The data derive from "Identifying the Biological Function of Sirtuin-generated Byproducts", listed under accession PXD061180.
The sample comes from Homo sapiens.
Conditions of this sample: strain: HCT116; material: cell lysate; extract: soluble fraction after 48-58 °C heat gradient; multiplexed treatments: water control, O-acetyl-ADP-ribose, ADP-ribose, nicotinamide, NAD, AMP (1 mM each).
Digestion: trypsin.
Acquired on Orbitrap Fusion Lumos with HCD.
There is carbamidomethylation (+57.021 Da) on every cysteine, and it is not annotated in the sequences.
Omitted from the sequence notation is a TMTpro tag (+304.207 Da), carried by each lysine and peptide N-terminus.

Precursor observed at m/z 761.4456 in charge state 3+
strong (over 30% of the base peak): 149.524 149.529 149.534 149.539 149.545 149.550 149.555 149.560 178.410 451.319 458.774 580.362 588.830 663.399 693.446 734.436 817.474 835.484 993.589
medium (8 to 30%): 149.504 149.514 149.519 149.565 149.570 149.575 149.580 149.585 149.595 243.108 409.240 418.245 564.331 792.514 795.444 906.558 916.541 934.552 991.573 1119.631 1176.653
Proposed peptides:
* SATVATVGQGISNVIEK | 0.99
Mods: only the fixed ones | Precursor error: +0.5 ppm | Backbone bonds with an ion: 14 of 16 | Protein match: Protein FAM114A2 (FAM114A2, Q9NRY5) | Residues: 97-113 | Observed mass: 2281.315 Da | Residues the ladder does not order: S1-T3
Ion assignments:
* 451.319 = y1
* 580.362 = y2
* 693.446 = y3
* 792.514 = y4
* 906.558 = y5
* 993.589 = y6
* 564.331 = b3
* 663.399 = b4
* 734.436 = b5
* 835.484 = b6
* 934.552 = b7
* 991.573 = b8
* 1119.631 = b9
* 1176.653 = b10
* 817.474 = b6-18
* 916.541 = b7-18
* 243.108 = internal-GQG